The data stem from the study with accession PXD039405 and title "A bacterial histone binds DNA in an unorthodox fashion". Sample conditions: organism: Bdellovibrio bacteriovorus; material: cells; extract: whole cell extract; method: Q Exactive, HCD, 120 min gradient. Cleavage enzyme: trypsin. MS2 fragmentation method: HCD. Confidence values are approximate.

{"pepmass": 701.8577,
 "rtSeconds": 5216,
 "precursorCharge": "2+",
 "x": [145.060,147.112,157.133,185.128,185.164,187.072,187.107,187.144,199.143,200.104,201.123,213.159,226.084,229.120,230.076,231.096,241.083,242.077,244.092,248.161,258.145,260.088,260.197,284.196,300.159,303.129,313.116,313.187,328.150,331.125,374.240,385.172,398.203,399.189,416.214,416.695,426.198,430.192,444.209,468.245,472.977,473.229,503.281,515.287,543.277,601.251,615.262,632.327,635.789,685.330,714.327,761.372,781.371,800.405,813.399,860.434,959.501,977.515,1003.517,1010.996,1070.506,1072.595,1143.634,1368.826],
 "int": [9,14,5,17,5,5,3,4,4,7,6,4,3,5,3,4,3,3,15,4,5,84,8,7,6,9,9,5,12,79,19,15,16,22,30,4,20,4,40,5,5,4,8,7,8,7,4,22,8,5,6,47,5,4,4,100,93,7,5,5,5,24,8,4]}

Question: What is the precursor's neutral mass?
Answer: The neutral mass is 1401.701 Da, from (m/z − 1.00728) × 2.

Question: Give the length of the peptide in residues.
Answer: 13 residues.

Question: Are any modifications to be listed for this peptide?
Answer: Modifications to report: none.

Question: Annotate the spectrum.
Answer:
mz,ion
147.112,y1 +K
260.197,y2 +L
374.240,y3 +N
503.281,y4 +E
632.327,y5 +E
761.372,y6 +E
860.434,y7 +V
959.501,y8 +V
1072.595,y9 +L
1143.634,y10 +A
145.060,b2 +SG
260.088,b3 +D
331.125,b4 +A
444.209,b5 +L
543.277,b6 +V
242.077,b3-H2O
313.116,b4-H2O
426.198,b5-H2O
303.129,a4
416.214,a5
157.133,int(AL-CO)
185.128,int(AL)
185.164,int(LV-CO)
187.072,int(DA)
199.143,int(VV)
201.123,int(VE-CO)
213.159,int(LV)
226.084,int(EN-H2O)
229.120,int(VE)
244.092,int(EN)
284.196,int(ALV)

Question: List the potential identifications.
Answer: {"SGDALVVEEENLK": "confident"}

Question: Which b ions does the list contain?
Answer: b2, b3, b4, b5 and b6.

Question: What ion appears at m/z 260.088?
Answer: Ion: b3. m/z: 260.088. Corresponds to the first 3 residues (SGD), charge 1+.

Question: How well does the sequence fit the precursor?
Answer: The expected m/z is 701.8566, making the error +1.5 ppm.

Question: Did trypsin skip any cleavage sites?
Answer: No, none.